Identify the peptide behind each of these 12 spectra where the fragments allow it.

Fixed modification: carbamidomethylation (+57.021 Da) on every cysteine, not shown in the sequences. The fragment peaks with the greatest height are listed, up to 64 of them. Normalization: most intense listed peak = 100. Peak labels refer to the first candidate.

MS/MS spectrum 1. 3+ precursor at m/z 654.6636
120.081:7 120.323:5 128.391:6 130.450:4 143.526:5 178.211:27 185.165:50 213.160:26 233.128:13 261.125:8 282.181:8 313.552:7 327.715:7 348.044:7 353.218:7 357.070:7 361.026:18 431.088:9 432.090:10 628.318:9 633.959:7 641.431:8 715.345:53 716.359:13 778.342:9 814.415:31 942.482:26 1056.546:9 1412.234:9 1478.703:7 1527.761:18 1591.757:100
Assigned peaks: 628.318 y6 | 715.345 y7 +S | 814.415 y8 +V | 942.482 y9 +Q | 1591.757 y14 | 213.160 b2 +VL | 1527.761 y14-64 | 282.181 b3-18 | 353.218 b4-18 | 185.165 a2 | 233.128 internal PY-28 | 261.125 internal PY | 778.342 internal PYEM(+15.99)LQ
Proposed sequence: VLSAPYEM(+15.99)LQVSSTGHAR
Estimated confidence: probable
PTMs: oxidation on M8
Theoretical neutral mass: 1960.9677 Da
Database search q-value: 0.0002
Source protein: Nuclear pore membrane glycoprotein 210 (LOC113491631, A0A7E5V897)
Observed mass: 1960.969 Da
Order not shown by the fragments: V1-L2, S3-A4, P5-L9, S13-R18

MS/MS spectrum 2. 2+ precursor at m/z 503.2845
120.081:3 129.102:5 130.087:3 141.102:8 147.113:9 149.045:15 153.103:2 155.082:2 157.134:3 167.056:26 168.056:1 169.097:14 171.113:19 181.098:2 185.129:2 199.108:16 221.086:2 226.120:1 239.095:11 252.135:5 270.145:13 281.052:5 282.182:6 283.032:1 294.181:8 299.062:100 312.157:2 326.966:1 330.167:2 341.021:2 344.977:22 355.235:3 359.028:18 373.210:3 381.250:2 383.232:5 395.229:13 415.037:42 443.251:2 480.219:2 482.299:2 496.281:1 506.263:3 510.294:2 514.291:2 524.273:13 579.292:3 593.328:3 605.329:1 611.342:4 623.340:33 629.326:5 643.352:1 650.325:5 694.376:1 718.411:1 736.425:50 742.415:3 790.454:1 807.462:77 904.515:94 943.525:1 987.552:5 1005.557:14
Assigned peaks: 147.113 y1 +K | 294.181 y2 +F | 395.229 y3 +T | 524.273 y4 +E | 623.340 y5 +V | 736.425 y6 +L | 807.462 y7 +A | 904.515 y8 +P | 199.108 b2 +TP | 270.145 b3 +A | 383.232 b4 +L | 482.299 b5 +V | 611.342 b6 +E | 129.102 y1-18 | 130.087 y1-17 | 506.263 y4-18 | 605.329 y5-18 | 718.411 y6-18 | 181.098 b2-18 | 252.135 b3-18 | 593.328 b6-18 | 694.376 b7-18 | 171.113 a2 | 355.235 a4 | 1005.557 prec | 141.102 internal PA-28 | 157.134 internal AL-28 | 169.097 internal PA | 185.129 internal AL | 282.182 internal PAL | 312.157 internal VET-18 | 330.167 internal VET | 381.250 internal PALV | 443.251 internal LVET | 510.294 internal PALVE | 120.081 immonium F
Proposed sequence: TPALVETFK
Estimated confidence: secure
PTMs: none
Theoretical neutral mass: 1004.5542 Da
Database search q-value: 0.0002
Observed mass: 1004.554 Da
Order not shown by the fragments: none

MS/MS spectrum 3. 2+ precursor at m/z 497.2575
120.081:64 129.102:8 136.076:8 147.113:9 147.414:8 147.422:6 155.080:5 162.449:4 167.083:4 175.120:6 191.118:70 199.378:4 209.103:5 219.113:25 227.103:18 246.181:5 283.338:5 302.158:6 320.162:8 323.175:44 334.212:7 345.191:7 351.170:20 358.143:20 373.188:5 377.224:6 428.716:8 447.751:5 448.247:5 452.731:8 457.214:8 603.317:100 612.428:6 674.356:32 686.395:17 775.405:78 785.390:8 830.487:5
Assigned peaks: 147.113 y1 +K | 246.181 y2 +V | 377.224 y3 +M | 603.317 y5 +PE | 302.158 y5^2 | 674.356 y6 +A | 775.405 y7 +T | 219.113 b2 +AF | 320.162 b3 +T | 129.102 y1-18 | 452.731 y8-18^2 | 373.188 b4-18 | 191.118 a2 | 227.103 internal PE | 358.143 internal PEM | 457.214 internal PEMV | 120.081 immonium F
Proposed sequence: AFTAPEMVK
Estimated confidence: secure
PTMs: none
Theoretical neutral mass: 992.5001 Da
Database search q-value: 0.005
Observed mass: 992.500 Da
Order not shown by the fragments: A1-F2, P5-E6

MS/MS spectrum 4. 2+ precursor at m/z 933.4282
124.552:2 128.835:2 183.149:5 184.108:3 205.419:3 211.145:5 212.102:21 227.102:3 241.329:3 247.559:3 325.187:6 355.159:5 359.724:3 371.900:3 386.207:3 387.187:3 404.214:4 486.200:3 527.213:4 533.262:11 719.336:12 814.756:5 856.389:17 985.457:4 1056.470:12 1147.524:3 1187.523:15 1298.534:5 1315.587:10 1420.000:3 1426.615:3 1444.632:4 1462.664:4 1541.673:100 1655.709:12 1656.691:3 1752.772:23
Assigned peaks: 404.214 y3 +QEK | 533.262 y4 +E | 719.336 y5 +W | 856.389 y6 +H | 985.457 y7 +E | 1056.470 y8 +A | 1187.523 y9 +M | 1315.587 y10 +Q | 1444.632 y11 +E | 1541.673 y12 +P | 1655.709 y13 +N | 1752.772 y14 +P | 211.145 b2 +LP | 325.187 b3 +N | 1147.524 b10 | 1462.664 b12 +WE | 386.207 y3-18 | 387.187 y3-17 | 1298.534 y10-17 | 1426.615 y11-18 | 183.149 a2 | 184.108 internal PN-28 | 212.102 internal PN | 227.102 internal PE | 486.200 internal PEQM
Proposed sequence: LPNPEQMAEHWEQEK
Estimated confidence: secure
PTMs: none
Theoretical neutral mass: 1864.8414 Da
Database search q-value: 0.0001
Source protein: Flavin-containing monooxygenase (LOC113494838, A0A7E5VLR0)
Observed mass: 1864.842 Da
Order not shown by the fragments: Q13-K15

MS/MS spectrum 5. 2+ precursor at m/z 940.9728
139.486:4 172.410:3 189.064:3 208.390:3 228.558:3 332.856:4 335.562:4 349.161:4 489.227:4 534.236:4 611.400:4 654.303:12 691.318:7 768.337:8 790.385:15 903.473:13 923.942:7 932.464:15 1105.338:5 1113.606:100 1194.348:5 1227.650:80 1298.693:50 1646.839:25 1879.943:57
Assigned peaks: 691.318 y6 | 790.385 y7 +V | 903.473 y8 +I | 1113.606 y10 +PI | 1227.650 y11 +N | 1298.693 y12 +A | 1646.839 y15 +PNH | 654.303 b6 | 768.337 b7 +N | 932.464 prec-17^2 | 349.161 internal PNH
Proposed sequence: FSPNHANPIIVSAGWDR
Estimated confidence: probable
PTMs: none
Theoretical neutral mass: 1879.9329 Da
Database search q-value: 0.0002
Source protein: Small ribosomal subunit protein RACK1 (LOC118272196, A0A2H1WAA4)
Observed mass: 1879.931 Da
Order not shown by the fragments: F1-S2, P3-H5, P8-I9, S12-R17

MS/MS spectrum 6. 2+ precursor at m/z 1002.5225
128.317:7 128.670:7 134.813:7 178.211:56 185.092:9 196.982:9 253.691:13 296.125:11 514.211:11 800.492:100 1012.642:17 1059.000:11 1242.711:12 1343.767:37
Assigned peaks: 800.492 y7 | 1012.642 y9 +IV | 1242.711 y11 +TE | 1343.767 y12 +T | 514.211 b5-18
Proposed sequence: EETTAETTEIVPEISVKK
Estimated confidence: uncertain
Observed mass: 2003.030 Da

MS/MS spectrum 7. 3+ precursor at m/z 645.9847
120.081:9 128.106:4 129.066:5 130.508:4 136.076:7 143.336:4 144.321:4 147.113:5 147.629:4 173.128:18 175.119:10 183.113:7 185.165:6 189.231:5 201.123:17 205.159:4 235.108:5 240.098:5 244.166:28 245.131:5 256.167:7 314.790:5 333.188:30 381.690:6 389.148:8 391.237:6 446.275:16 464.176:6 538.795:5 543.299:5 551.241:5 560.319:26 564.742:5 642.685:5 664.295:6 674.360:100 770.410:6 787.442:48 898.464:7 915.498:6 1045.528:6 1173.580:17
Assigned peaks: 175.119 y1 +R | 333.188 y3 +SA | 446.275 y4 +L | 560.319 y5 +N | 674.360 y6 +N | 787.442 y7 +L | 915.498 y8 +Q | 1173.580 y10 +EE | 201.123 b2 +VT | 664.295 b6 | 770.410 y7-17 | 898.464 y8-17 | 183.113 b2-18 | 173.128 a2 | 235.108 internal SF | 464.176 internal SFND | 120.081 immonium F
Proposed sequence: VTSFNDVEEQLNNLSAR
Estimated confidence: secure
PTMs: none
Theoretical neutral mass: 1934.9334 Da
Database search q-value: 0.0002
Source protein: Centromere-associated protein E-like isoform X1 (LOC113507252, A0A7E5X0I2)
Observed mass: 1934.932 Da
Order not shown by the fragments: V1-T2, S3-D6, S15-A16

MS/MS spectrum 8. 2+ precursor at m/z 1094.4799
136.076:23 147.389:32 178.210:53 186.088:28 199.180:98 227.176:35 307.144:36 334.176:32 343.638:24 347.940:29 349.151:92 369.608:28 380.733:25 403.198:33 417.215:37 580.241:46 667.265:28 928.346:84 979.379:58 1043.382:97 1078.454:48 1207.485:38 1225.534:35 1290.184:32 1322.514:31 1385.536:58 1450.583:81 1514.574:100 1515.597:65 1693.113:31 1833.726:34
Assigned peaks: 307.144 y2 +CK | 580.241 y5 +DGT | 667.265 y6 +S | 928.346 y8 +M(+15.99)N | 1043.382 y9 +D | 1385.536 y12 +NEV | 1514.574 y13 +E | 1833.726 y16 +GYV | 227.176 b2 +LL | 979.379 y9-64 | 1078.454 y10-64 | 1207.485 y11-64 | 1450.583 y13-64 | 199.180 a2 | 186.088 internal QG | 349.151 internal QGY | 136.076 immonium Y
Proposed sequence: LLQGYVENEVDM(+15.99)NSDGTCK
Estimated confidence: secure
PTMs: oxidation on M12
Theoretical neutral mass: 2186.9460 Da
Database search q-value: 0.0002
Source protein: Uncharacterized protein LOC113498483 isoform X1 (LOC113498483, A0A7E5W108)
Observed mass: 2186.945 Da
Order not shown by the fragments: G4-V6, N8-V10, M12-N13, D15-T17, C18-K19

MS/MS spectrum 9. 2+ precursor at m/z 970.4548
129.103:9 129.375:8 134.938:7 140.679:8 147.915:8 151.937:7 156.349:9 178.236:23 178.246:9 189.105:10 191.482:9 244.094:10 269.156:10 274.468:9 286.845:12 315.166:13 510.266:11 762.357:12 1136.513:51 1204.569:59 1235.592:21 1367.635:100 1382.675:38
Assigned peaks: 1136.513 y10 | 1235.592 y11 +V | 1382.675 y12 +F | 315.166 b3 +NSL | 129.103 y1-18
Proposed sequence: NSLDQFVVEDFQGNAEK
Estimated confidence: probable
PTMs: none
Theoretical neutral mass: 1938.8959 Da
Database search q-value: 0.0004
Source protein: Leukocyte receptor cluster member 8 homolog (LOC113495723, A0A7E5VQ66)
Observed mass: 1938.895 Da
Order not shown by the fragments: N1-L3, D4-Q5, V8-K17

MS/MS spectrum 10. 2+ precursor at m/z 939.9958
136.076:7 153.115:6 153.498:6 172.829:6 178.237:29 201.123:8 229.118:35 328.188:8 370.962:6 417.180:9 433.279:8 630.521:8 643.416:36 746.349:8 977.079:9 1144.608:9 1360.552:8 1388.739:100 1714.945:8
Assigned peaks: 433.279 y4 | 643.416 y6 +PI | 1144.608 y11 | 1388.739 y13 +PF | 229.118 b2 +EV | 328.188 b3 +V | 201.123 a2 | 417.180 internal PFGD | 136.076 immonium Y
Proposed sequence: EVVYPFGDITDPITGKK
Estimated confidence: probable
PTMs: none
Theoretical neutral mass: 1877.9775 Da
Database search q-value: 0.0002
Observed mass: 1877.977 Da
Order not shown by the fragments: E1-V2, P5-F6, G7-D11, P12-I13, T14-K17

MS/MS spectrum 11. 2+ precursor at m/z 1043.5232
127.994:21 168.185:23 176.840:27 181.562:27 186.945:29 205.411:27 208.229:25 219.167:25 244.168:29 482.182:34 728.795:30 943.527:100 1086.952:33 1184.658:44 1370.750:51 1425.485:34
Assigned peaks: 943.527 y8 | 1184.658 y11 +GAI | 1370.750 y12 +W
Proposed sequence: GSACPSGVWGAIPTSQLELR
Estimated confidence: uncertain
Observed mass: 2085.032 Da

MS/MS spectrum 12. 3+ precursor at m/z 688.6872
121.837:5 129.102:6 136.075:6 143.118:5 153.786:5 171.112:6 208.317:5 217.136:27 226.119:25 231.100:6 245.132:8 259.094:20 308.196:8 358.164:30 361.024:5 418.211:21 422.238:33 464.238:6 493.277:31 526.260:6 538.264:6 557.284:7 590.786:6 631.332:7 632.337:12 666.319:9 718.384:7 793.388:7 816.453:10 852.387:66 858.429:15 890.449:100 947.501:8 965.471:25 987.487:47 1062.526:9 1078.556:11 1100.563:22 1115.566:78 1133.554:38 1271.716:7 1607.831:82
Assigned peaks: 464.238 y4 | 793.388 y7 +SEL | 890.449 y8 +P | 1115.566 y10 +PQ | 1607.831 y15 | 259.094 b2 +EE | 358.164 b3 +V | 129.102 y1-18 | 231.100 a2 | 308.196 internal PPL | 422.238 internal PPLN | 493.277 internal PPLNA
Proposed sequence: EEVVPPLNAPQPSELTTDK
Estimated confidence: probable
PTMs: none
Theoretical neutral mass: 2063.0423 Da
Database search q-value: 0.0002
Observed mass: 2063.040 Da
Order not shown by the fragments: P5-A9, P10-Q11, S13-L15, T16-K19

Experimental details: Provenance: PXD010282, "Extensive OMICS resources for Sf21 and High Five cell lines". Species in the dataset: Spodoptera frugiperda and Trichoplusia ni. Proteolysis was carried out with trypsin. Multiply charged fragments may be listed at their singly charged m/z, since the data were charge-deconvoluted.